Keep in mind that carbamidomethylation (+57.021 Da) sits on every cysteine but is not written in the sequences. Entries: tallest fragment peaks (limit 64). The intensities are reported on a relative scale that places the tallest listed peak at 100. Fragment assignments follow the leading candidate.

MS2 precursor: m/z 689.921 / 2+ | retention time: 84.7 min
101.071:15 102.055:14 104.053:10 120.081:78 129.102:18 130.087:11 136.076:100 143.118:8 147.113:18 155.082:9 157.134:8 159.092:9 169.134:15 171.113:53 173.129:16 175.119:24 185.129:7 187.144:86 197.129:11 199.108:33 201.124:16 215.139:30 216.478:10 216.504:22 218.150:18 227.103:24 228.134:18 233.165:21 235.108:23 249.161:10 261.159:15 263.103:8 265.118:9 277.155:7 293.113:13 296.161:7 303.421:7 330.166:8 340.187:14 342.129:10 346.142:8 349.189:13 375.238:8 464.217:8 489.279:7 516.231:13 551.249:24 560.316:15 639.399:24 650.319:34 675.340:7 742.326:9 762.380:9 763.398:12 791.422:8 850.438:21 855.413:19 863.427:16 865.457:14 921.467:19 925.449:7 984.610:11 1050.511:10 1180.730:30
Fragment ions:
m/z 147.113: y1 +K
m/z 218.150: y2 +A
m/z 984.610: y9
m/z 1180.730: y11 +PV
m/z 639.399: y12++ +P
m/z 199.108: b2 +TP
m/z 296.161: b3 +P
m/z 129.102: y1-H2O
m/z 130.087: y1-NH3
m/z 201.124: y2-NH3
m/z 171.113: a2
m/z 101.071: imm. Q
m/z 102.055: imm. E
Assignment: TPPVAIQLLEVAK (prob. 0.99)
Theoretical neutral mass: 1377.8232 Da | Backbone bonds with an ion: 6 of 12 | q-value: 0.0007 | Precursor neutral mass: 1377.827 Da | Order not fixed by the main ion series: A5-V11

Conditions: The proteins underwent trypsin digestion. Tandem mass spectra were obtained by HCD.